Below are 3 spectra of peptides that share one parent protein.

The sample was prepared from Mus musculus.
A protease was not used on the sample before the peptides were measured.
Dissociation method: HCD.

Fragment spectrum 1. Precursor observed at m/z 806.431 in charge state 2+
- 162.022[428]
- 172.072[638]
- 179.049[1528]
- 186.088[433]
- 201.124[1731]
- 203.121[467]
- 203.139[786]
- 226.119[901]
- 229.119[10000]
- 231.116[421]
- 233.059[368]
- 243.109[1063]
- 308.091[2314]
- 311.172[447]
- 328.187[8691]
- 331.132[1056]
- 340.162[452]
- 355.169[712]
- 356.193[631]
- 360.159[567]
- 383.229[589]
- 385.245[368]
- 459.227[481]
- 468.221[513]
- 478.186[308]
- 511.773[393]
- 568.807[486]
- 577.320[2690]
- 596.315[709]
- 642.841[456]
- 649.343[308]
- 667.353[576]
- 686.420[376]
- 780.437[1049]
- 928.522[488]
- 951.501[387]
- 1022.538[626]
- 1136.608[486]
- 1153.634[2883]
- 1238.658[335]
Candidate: VEVMPQNQKAIGNAL
Confidence in the match: secure
Matched peaks: y2 203.139 | y7 686.420 | y9 928.522 | y11 1153.634 | y11++ 577.320 | y12++ 642.841 | b2 229.119 | b3 328.187 | b4 459.227 | b11 1238.658 | y4-H2O 356.193 | y11-NH3 1136.608 | y11-NH3++ 568.807 | a2 201.124 | int GN 172.072 | int NA 186.088 | int VM-CO 203.121 | int PQ 226.119 | int VM 231.116 | int QN 243.109 | int PQN 340.162 | int EVM 360.159 | int PQNQ 468.221 | int PQNQK 596.315 | int PQNQKA 667.353

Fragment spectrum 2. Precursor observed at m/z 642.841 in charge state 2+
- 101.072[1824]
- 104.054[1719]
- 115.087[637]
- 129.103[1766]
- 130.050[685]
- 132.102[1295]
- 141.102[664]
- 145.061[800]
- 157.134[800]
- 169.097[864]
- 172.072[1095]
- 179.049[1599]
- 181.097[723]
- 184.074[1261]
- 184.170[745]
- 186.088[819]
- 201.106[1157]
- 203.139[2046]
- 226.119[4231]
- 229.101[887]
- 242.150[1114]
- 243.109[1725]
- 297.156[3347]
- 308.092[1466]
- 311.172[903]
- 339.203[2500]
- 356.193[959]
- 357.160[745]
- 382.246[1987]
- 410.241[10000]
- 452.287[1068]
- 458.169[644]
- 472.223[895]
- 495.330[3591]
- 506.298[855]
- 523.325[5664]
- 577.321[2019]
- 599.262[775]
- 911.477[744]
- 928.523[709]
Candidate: MPQNQKAIGNAL
Confidence in the match: secure
Matched peaks: y1 132.102 | y2 203.139 | y9 928.523 | y11++ 577.321 | b2 229.101 | b3 357.160 | b5 599.262 | b8 911.477 | y4-H2O 356.193 | a2 201.106 | Imm-Q 101.072 | Imm-M 104.054

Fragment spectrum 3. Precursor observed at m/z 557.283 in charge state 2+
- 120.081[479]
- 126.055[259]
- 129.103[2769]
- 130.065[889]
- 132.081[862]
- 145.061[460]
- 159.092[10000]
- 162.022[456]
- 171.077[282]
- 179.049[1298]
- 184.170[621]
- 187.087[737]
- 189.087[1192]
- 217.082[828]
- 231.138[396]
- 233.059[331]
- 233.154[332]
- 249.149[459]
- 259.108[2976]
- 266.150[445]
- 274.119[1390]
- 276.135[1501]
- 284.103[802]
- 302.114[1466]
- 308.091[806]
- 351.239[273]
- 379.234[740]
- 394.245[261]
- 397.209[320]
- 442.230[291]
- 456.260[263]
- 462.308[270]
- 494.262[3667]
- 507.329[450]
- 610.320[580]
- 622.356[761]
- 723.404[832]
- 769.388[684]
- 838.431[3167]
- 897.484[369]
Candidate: SEKPPAIDWA
Confidence in the match: secure
Matched peaks: y2 276.135 | y7 769.388 | y8 897.484 | b2 217.082 | b4 442.230 | b6 610.320 | b7 723.404 | b8 838.431 | a2 189.087 | int PPA 266.150 | int DW-CO 274.119 | int DW 302.114 | int PPAI 379.234 | int KPPA 394.245 | int PAID 397.209 | int PPAID 494.262 | Imm-W 159.092

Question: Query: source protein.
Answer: ATP synthase peripheral stalk subunit d, mitochondrial (Atp5pd, Q9DCX2).

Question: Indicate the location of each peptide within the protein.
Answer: VEVMPQNQKAIGNAL (17-31), MPQNQKAIGNAL (20-31), SEKPPAIDWA (46-55).

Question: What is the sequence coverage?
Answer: The peptides include 25 of the 161 residues of the protein (16%).